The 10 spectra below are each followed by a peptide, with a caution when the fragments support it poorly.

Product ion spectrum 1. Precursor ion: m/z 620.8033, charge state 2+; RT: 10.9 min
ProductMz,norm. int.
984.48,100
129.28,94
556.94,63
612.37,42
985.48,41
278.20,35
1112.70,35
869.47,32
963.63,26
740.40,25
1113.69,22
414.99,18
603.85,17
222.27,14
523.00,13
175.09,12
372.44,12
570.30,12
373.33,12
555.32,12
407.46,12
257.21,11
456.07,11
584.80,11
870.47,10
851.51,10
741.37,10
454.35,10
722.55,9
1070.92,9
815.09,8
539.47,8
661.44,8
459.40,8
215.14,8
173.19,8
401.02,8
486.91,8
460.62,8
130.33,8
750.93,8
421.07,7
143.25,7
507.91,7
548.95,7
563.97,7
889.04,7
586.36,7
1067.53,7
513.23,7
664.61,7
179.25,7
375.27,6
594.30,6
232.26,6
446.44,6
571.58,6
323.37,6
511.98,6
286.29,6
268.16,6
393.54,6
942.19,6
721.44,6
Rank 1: KKDEGLYECR, 99%
Precursor error: +0.2 ppm
Species: Homo sapiens
Peak labels: y1 175.09, b2 257.21, y2 278.20, b3 372.44, y3 407.46, y9++ 556.94, y4 570.30, y6 740.40, y6 13C 741.37, y7-H2O 851.51, y7 869.47, y7 13C 870.47, b8 963.63, y8 984.48, y8 13C 985.48, y9 1112.70, y9 13C 1113.69

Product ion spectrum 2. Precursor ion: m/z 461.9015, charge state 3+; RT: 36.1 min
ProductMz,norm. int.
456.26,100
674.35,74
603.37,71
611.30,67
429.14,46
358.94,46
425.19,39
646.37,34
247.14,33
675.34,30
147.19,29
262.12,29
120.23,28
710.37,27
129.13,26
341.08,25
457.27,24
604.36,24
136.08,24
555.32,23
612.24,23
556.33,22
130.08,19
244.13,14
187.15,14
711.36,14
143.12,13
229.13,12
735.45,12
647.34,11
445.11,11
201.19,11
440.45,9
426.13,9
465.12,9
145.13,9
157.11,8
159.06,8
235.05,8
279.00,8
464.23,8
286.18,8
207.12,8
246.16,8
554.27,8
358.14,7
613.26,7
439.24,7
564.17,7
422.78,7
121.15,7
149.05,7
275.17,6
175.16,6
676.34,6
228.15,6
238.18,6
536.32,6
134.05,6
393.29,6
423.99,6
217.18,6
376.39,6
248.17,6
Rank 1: RALDFAVGEYN(+0.98)K, 99%
Precursor error: -0.3 ppm
Species: Homo sapiens
Peak labels: Imm-F 120.23, a1 or y1-H2O 129.13, Imm-Y 136.08, y1 147.19, b2 228.15, y2-H2O 244.13, y2 262.12, b3 341.08, y3 425.19, y3 13C 426.13, b4-NH3 439.24, b4 456.26, b4 13C 457.27, y4-H2O 536.32, y4 554.27, b5 603.37, b5 13C 604.36, y5 611.30, y5 13C 612.24, b6 674.35, b6 13C 675.34, y6 710.37, y6 13C 711.36

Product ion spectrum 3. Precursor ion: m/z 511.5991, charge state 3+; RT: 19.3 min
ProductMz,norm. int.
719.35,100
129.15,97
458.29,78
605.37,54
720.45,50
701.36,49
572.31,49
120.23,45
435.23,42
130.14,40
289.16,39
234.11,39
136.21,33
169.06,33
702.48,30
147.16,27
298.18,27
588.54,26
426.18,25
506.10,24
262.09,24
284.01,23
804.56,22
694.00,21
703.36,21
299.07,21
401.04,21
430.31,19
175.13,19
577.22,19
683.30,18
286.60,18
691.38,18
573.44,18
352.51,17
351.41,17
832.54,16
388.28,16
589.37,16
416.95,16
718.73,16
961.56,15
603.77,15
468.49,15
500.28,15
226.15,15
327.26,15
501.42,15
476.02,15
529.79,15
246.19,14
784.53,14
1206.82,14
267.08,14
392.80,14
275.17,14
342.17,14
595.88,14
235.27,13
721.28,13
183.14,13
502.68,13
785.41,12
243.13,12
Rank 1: RLGMFNIQ(+0.98)HC(+57.02)KK, 99%
Precursor error: +0.2 ppm
Species: Homo sapiens
Peak labels: Imm-F 120.23, a1 or y1-H2O 129.15, y1 147.16, y2 275.17, b3 327.26, y5++ or b6-H2O++ 351.41, b7++ 416.95, a4 430.31, y3 435.23, b4 458.29, y4 572.31, y4 13C 573.44, y9++ 603.77, b5 605.37, y5-H2O 683.30, b11++ 694.00, y5 701.36, b6 719.35, b6 13C 720.45, b7 832.54, b8 961.56

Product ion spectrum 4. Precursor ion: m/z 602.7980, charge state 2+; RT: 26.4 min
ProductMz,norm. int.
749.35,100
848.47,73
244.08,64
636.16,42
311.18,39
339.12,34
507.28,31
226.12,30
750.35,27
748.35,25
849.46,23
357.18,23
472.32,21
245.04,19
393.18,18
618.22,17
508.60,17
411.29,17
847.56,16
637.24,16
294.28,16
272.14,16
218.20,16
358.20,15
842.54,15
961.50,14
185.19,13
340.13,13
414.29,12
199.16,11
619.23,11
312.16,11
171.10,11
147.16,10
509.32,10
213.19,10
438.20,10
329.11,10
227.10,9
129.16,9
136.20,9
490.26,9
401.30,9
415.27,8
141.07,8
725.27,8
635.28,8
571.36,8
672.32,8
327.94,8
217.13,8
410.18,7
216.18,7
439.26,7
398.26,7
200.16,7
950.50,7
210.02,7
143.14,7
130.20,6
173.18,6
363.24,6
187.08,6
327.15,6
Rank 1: ENIVIQ(+0.98)C(+57.02)EAK, 99%
Precursor error: +0.8 ppm
Species: Homo sapiens
Peak labels: y1-H2O 129.16, y1 147.16, a2 216.18, y2 218.20, b2-H2O 226.12, b2 244.08, a3 or y3-H2O 329.11, b3-H2O 339.12, b3 357.18, b4-H2O 438.20, y4 507.28, y5-H2O 618.22, y5 636.16, y5 13C 637.24, y6 749.35, y6 13C 750.35, y7 848.47, y7 13C 849.46, y8 961.50

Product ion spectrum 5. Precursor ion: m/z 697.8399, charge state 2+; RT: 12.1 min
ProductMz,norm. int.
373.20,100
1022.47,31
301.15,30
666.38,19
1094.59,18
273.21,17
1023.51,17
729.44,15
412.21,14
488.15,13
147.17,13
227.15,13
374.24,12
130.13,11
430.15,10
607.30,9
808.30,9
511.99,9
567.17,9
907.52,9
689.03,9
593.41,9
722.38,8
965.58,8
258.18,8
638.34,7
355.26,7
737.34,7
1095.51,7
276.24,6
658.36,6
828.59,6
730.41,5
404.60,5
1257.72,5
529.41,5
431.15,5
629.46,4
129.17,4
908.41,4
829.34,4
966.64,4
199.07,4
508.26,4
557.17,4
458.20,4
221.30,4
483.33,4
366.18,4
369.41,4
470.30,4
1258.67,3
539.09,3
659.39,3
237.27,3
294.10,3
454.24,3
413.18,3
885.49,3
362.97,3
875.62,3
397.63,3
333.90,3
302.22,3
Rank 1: HYQ(+0.98)HVAAVDPEK, 99%
Precursor error: +1.9 ppm
Species: Homo sapiens
Peak labels: y1-H2O 129.17, y1-NH3 130.13, y1 147.17, y2-H2O 258.18, a2 273.21, y2 276.24, b2 301.15, y3-H2O 355.26, y3 373.20, y3 13C 374.24, b3-H2O 412.21, b3 430.15, y4-H2O 470.30, y9++ 483.33, y4 488.15, b9++ 511.99, b4 567.17, y11++ 629.46, a5 638.34, y6 658.36, y6 13C 659.39, b5 666.38, precursor-H2O++ 689.03, y7 729.44, y7 13C 730.41, b6 737.34, b7 808.30, y8 828.59, b8 907.52, b8 13C 908.41, y9 965.58, y9 13C 966.64, b9 1022.47, b9 13C 1023.51, y10 1094.59, y10 13C 1095.51, y11 1257.72, y11 13C 1258.67

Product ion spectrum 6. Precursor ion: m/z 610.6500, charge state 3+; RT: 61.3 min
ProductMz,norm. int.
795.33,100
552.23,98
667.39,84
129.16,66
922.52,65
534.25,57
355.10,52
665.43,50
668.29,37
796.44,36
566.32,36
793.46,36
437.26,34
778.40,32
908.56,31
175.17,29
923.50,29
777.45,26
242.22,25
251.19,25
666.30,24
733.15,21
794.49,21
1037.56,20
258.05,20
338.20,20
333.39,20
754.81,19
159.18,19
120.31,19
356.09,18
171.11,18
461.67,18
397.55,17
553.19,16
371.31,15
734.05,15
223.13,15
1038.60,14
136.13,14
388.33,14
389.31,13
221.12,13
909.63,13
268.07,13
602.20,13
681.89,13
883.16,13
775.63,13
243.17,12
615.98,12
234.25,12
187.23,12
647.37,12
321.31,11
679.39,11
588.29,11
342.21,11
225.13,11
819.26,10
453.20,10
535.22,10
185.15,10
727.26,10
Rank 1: HLDSVLQQ(+0.98)LQTEVYR, 90%; alternatively HLDSVLQ(+0.98)QLQTEVYR, 10%
The peaks do not settle the modification site.
Precursor error: -2.1 ppm
Species: Homo sapiens
Peak labels (first sequence): Imm-Y 136.13, y1 175.17, a2 223.13, b2 251.19, b6++ 333.39, y2 338.20, b7-H2O++ 388.33, b7++ 397.55, y3 437.26, b4 453.20, b8++ 461.67, b5 552.23, b5 13C 553.19, y4 566.32, b6-H2O 647.37, b6 665.43, b6 13C 666.30, y5 667.39, y5 13C 668.29, y12++ 733.15, y6-H2O 777.45, y6-NH3 778.40, b7 793.46, b7 13C 794.49, y6 795.33, y6 13C 796.44, y7 908.56, y7 13C 909.63, b8 922.52, b8 13C 923.50, y8 1037.56, y8 13C 1038.60

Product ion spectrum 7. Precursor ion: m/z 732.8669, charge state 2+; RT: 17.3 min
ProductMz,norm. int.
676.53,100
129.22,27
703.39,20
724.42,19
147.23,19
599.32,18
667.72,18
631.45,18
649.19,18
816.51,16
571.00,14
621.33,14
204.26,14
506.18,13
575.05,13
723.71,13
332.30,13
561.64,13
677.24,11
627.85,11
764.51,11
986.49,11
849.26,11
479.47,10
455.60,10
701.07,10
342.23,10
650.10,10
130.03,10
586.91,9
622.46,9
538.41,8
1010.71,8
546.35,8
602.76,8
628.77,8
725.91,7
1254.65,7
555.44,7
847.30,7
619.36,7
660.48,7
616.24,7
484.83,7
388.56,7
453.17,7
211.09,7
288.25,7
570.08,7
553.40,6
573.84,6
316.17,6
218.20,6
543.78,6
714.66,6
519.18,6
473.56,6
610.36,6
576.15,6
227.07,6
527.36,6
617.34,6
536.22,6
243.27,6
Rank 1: IPN(+0.98)EGHISHFQGK, 95%
Precursor error: +2.4 ppm
Species: Homo sapiens
Peak labels: y1-H2O 129.22, y1 147.23, y2 204.26, b2 211.09, y3 332.30, y4 479.47, y9++ 506.18, y5-NH3 599.32, y5 616.24, y11++ 627.85, b6-H2O or b11++ 631.45, b6 649.19, y12++ 676.53, y6 703.39, precursor-H2O++ 723.71, y7 816.51, b8 849.26, b9 986.49, y9 1010.71, y11 1254.65

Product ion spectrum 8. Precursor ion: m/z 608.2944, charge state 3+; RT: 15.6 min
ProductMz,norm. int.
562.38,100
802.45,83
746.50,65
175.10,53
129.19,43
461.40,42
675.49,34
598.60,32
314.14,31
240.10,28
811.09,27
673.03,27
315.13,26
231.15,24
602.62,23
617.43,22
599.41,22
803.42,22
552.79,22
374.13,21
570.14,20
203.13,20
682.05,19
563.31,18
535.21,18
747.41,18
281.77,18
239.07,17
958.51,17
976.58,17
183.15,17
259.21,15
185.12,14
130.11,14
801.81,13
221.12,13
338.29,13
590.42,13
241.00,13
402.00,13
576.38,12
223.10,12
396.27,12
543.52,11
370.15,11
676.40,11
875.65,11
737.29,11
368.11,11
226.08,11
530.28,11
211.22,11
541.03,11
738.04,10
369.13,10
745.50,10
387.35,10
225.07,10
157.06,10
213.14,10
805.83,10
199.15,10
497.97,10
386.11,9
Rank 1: DSQ(+0.98)EEEKTEALTSAKR, 98%
Precursor error: +1.2 ppm
Peak labels: y1 or a2 175.10, b2-H2O 185.12, b2 203.13, y4++ or b4++ 231.15, y5++ 281.77, b3-H2O 314.14, y6++ 338.29, y4 461.40, b9-H2O++ 530.28, y10++ 552.79, y5 562.38, y5 13C 563.31, precursor-H2O+++ 602.62, y11++ 617.43, b12-H2O++ or y12-H2O++ 673.03, y6 675.49, y6 13C 676.40, y12++ or b12++ 682.05, y7 746.50, y7 13C 747.41, y14++ 811.09, y8 875.65, y9 976.58

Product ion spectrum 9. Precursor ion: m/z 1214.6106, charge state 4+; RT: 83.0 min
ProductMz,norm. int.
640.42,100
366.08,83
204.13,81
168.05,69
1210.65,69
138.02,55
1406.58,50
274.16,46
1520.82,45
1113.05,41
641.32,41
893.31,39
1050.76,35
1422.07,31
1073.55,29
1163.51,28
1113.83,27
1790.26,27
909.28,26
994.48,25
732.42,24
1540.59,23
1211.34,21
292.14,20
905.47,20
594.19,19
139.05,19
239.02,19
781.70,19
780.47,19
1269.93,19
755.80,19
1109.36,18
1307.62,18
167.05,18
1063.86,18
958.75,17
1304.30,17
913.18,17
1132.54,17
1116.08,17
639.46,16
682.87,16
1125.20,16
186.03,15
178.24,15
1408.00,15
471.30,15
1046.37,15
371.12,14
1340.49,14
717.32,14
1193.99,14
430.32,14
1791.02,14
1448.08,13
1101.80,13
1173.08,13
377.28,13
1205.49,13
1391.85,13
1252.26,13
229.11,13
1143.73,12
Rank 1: not identified

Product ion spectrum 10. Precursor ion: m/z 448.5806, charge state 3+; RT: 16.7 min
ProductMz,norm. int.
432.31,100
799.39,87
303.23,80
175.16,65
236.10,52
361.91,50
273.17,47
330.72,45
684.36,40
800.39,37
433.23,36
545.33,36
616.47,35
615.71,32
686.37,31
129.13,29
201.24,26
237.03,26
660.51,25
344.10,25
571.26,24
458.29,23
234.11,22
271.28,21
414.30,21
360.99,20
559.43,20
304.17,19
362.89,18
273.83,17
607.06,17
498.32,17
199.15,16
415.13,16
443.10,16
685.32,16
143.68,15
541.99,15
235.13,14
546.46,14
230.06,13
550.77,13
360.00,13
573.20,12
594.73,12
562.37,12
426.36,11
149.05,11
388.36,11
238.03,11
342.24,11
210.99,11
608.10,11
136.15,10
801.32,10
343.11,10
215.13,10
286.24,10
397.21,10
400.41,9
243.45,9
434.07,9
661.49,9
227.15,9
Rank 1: LLRDADDLQ(+0.98)KR, 98%
Precursor error: -0.4 ppm
Species: Homo sapiens
Peak labels: y1 175.16, a2 199.15, b2 227.15, y4++ 273.17, y2-NH3 286.24, y2 303.23, y5++ 330.72, y6++ 388.36, b7++ 400.41, y3-H2O 414.30, y3 432.31, y3 13C 433.23, b4 498.32, y4 545.33, y4 13C 546.46, y9++ 559.43, y10++ 615.71, b6 684.36, b6 13C 685.32, b7 799.39, b7 13C 800.39

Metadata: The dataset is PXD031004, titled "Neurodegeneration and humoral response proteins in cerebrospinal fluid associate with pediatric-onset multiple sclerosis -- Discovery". Sample from Homo sapiens. Cleaved with trypsin. The spectra were recorded on Orbitrap Fusion. Expect fragment mass errors of up to 0.5 m/z.